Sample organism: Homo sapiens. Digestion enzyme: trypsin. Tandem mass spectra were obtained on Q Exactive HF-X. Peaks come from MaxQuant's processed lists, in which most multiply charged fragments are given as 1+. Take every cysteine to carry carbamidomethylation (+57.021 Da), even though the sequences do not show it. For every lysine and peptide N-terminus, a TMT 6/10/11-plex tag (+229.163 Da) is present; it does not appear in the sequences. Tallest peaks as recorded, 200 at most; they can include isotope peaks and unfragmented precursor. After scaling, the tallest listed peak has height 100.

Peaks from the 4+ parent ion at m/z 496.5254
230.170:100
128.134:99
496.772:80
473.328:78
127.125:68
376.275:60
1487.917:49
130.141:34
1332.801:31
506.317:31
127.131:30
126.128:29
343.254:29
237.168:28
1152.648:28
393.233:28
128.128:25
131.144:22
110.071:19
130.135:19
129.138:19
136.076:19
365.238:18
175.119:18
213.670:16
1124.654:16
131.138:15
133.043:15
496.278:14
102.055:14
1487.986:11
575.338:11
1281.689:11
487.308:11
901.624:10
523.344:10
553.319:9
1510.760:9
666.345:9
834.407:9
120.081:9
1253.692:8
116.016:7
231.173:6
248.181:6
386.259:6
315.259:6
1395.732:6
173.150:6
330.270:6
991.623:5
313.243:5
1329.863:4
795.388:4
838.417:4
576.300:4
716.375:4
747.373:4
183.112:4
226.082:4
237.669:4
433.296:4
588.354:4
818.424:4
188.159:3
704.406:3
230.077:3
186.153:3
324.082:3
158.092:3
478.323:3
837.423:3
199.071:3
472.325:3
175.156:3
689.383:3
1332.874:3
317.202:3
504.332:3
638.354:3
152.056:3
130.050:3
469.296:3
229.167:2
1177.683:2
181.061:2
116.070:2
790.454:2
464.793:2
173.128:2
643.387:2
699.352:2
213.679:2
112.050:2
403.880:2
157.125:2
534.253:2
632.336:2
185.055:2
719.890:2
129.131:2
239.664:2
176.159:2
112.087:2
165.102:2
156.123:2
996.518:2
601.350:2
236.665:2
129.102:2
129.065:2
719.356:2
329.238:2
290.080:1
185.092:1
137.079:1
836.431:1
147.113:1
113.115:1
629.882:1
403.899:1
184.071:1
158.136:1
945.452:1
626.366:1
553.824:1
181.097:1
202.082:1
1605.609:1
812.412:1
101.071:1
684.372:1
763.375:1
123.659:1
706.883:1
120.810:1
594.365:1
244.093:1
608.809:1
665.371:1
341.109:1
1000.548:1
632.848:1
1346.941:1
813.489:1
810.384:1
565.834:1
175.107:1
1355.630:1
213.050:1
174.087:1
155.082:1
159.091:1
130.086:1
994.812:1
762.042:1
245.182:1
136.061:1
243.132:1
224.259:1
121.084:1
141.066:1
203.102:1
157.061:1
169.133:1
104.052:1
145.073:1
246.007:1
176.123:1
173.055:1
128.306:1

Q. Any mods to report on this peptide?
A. No modifications to list.

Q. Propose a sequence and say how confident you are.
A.
1. LYCEKENDPK (prob. 99%)

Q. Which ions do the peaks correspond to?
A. intact tag at 230.170, tag reporter at 128.134, y2 at 473.328, tag reporter at 127.125, y1 at 376.275, tag reporter at 130.141, b2 at 506.317, tag reporter at 127.131, tag reporter at 126.128, b1 at 343.254, y2++ at 237.168, b5 at 1152.648, tag reporter at 128.128, tag reporter at 131.144, tag reporter at 130.135, tag reporter at 129.138, immonium Y at 136.076, a5 at 1124.654, tag reporter at 131.138, immonium C(cam) at 133.043, immonium E at 102.055, b6 at 1281.689, b8 at 1510.760, b3 at 666.345, a6 at 1253.692, intact tag iso1 at 231.173, a1 at 315.259, b7 at 1395.732, b4 at 795.388, int. KEND at 716.375, b8-NH3++ at 747.373, y2++ iso1 at 237.669, y3 at 588.354, a2 at 478.323, a3 at 638.354, tag reporter at 129.131, int. KEN at 601.350, immonium Y iso1 at 137.079, y9-NH3++ at 812.412

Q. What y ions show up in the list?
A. y1, y2 and y3.